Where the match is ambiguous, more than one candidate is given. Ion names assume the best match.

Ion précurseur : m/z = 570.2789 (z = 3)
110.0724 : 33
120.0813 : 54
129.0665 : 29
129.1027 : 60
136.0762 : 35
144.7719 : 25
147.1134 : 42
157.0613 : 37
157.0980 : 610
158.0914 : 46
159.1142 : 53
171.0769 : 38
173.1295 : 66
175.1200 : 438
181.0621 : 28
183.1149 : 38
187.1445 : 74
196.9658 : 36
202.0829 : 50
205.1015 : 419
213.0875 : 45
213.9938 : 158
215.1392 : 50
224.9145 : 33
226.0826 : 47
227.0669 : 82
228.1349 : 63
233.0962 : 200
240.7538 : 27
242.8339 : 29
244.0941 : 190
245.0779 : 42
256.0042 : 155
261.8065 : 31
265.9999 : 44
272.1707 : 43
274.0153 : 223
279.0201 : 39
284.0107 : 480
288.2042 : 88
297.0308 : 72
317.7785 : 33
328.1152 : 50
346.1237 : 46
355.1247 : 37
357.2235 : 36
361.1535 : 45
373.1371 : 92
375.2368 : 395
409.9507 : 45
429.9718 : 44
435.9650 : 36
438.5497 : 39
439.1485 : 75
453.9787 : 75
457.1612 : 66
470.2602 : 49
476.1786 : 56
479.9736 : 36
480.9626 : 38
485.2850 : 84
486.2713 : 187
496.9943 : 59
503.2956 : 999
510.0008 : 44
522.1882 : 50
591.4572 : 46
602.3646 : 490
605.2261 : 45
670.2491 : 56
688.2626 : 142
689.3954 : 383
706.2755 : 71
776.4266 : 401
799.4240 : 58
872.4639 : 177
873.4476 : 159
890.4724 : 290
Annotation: y1 +R = 175.1200 | y2 +I = 288.2042 | y3 +S = 375.2368 | y4 +Q = 503.2956 | y5 +V = 602.3646 | y6 +S = 689.3954 | y7 +S = 776.4266 | y8 +N = 890.4724 | b2 +TM = 233.0962 | b3 +Q = 361.1535 | b4 +D = 476.1786 | b5 +E = 605.2261 | b6 +T = 706.2755 | y1-NH3 = 158.0914 | y3-H2O = 357.2235 | y4-H2O = 485.2850 | y4-NH3 = 486.2713 | y8-H2O = 872.4639 | y8-NH3 = 873.4476 | b6-H2O = 688.2626 | a2 = 205.1015 | internal TL-CO = 187.1445 | internal NS = 202.0829 | internal TL = 215.1392 | internal DE-H2O = 227.0669 | internal LN = 228.1349 | internal QD = 244.0941 | internal DE = 245.0779 | internal DET-H2O = 328.1152 | internal DET = 346.1237 | internal QDE-H2O = 355.1247 | internal QDE = 373.1371
Sequence: TMQDETLNSSVQSIR, confident, 99%
Molecular formula: C68H117N21O28S; Calculated monoisotopic mass: 1707.8098 Da; Precursor mass error: +3.0 ppm; Intensity explained: 63%; Bond coverage: 13 of 14; Protein's organism: Homo sapiens; Precursor neutral mass: 1707.815 Da; Order taken from the database: T1-M2

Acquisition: Sample from Homo sapiens. Fragmentation type: HCD.